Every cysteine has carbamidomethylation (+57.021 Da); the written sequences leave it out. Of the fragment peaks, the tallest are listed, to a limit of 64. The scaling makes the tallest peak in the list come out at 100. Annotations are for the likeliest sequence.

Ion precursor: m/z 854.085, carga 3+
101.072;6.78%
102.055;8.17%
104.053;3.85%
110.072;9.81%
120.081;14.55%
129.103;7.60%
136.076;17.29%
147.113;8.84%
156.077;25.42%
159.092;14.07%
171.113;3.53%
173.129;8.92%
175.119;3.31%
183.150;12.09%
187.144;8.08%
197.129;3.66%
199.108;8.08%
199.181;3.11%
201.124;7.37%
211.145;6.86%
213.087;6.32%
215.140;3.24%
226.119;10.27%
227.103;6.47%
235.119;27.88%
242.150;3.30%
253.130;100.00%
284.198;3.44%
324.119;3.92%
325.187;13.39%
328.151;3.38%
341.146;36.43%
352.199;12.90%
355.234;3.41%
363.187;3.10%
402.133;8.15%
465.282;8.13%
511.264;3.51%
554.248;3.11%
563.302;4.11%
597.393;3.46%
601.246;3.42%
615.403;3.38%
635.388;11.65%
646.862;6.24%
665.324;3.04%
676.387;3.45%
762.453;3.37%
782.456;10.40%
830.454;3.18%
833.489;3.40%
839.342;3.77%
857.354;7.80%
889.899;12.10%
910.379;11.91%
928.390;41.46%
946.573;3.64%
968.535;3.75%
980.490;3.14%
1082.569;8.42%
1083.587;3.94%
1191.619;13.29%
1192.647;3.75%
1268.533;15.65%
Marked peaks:
253.130 y2
928.390 b9
341.146 PQD internal
235.119 y2-H2O
156.077 y1
1268.533 b12
120.081 imm. F
159.092 imm. W
325.187 PLN internal
352.199 y3
183.150 PL-CO internal
910.379 b9-H2O
635.388 y6
782.456 y7
226.119 PQ internal
110.072 imm. H
102.055 imm. E
465.282 y4
199.108 b2
857.354 b8
211.145 PL internal
101.072 imm. Q
227.103 PE internal
213.087 DP internal
646.862 y11 2+
839.342 b8-H2O
968.535 y8
197.129 VP internal
171.113 a2
511.264 PLNW internal
284.198 GIL internal
601.246 PESSEA internal
328.151 b3
554.248 b5
665.324 PQDPLN internal
Proposed sequence: TPEPESSEAPQDPLNWFGILVPH (confidence 99%)
PTMs: none; Formula: C117H170N28O37; Share of listed intensity explained: 74%; Source protein: Vacuolar ATPase assembly protein VMA22 (VMA22, Q96NT0); Protein's organism: Homo sapiens; Order not fixed by the main ion series: T1-P2, P4-E5, S6-E8, P10-D12, P13-N15, G18-I19

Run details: The sample under study is from Homo sapiens. Recorded for this sample: material: kidney tissue; method: LC-MS/MS, Q Exactive HF. The experiment used HCD for fragmentation.